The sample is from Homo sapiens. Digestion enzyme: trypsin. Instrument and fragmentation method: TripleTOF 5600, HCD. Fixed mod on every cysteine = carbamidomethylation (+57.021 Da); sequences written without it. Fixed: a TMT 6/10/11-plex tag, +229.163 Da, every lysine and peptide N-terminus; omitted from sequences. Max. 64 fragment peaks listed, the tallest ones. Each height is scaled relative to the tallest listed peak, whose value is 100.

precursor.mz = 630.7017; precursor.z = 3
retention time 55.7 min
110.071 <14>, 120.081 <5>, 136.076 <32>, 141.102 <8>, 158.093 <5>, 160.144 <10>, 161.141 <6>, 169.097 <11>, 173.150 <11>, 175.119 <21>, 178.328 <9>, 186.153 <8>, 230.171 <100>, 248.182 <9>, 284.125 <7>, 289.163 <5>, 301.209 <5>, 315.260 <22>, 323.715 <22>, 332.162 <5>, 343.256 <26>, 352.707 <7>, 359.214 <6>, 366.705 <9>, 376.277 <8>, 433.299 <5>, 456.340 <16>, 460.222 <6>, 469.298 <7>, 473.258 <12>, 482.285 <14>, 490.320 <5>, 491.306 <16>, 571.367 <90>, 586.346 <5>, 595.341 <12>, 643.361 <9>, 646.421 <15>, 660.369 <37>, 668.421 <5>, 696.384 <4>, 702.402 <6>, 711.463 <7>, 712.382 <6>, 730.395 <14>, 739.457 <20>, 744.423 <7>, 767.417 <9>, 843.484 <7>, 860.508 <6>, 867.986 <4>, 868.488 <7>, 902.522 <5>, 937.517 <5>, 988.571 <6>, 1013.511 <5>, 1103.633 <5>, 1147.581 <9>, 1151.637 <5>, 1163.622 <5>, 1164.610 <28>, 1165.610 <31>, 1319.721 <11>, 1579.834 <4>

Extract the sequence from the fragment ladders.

The precursor, m/z 630.7017 with charge state 3+, has neutral mass 1889.083 Da.

From a start of water plus a proton (19.018), the y ions read from the C-terminal end:
y1 175.119: +156.101 = R
y ion 289.163: +114.044 = a gap consistent with N, or G + G
y ion 646.421: +357.258 = K(+229.16)
y ion 988.571: +342.150 = a gap, not read here
y ion 1151.637: +163.066 = Y
y ion 1319.721: +168.084 = possibly A + P (order not shown)
Delta (MH+ - last y): 570.37 = a gap, not read here

b series, N-terminal end first, starting from the mass of a proton (1.007):
b1 343.256: +342.249 = L/I with the terminal +229.16
b2 456.340: +113.084 = L/I
b3 571.367: +115.027 = D
b4 668.421: +97.054 = P
b5 739.457: +71.036 = A
b6 902.522: +163.065 = Y

These singly charged ions give only part of the sequence: LLDPAY[342.150]K[114.044]R. Leu and Ile weigh the same, so both are written L.

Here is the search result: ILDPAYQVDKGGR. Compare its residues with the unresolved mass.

QVD accounts for the 342.150 gap (calc. 342.154).
GG accounts for the 114.044 gap (calc. 114.043).
Peptide mass: 1889.078 Da (calculated).

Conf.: confident
Labelled peaks: 175.12 = y1, 289.16 = y3, 646.42 = y4, 323.72 = y4++, 988.57 = y7, 1151.64 = y8, 1319.72 = y10, 660.37 = y10++, 343.26 = b1, 456.34 = b2, 571.37 = b3, 668.42 = b4, 739.46 = b5, 902.52 = b6, 158.09 = y1-NH3, 744.42 = y5-NH3, 843.48 = y6-NH3, 315.26 = a1, 711.46 = a5, 141.10 = internal PA-CO, 169.10 = internal PA, 284.13 = internal DPA, 332.16 = internal PAY, 460.22 = internal PAYQ, 136.08 = imm. Y, 230.17 = cleaved tag
Apparently also in the isolation window: QDLGSPEGIAVDHLGR/3 at m/z 631.68, with 473.26 = b2, 482.29 = y4, 643.36 = b4, 696.38 = y6, 730.40 = b5, 767.42 = y7, 937.52 = y9, 1013.51 = b8, 1163.62 = y11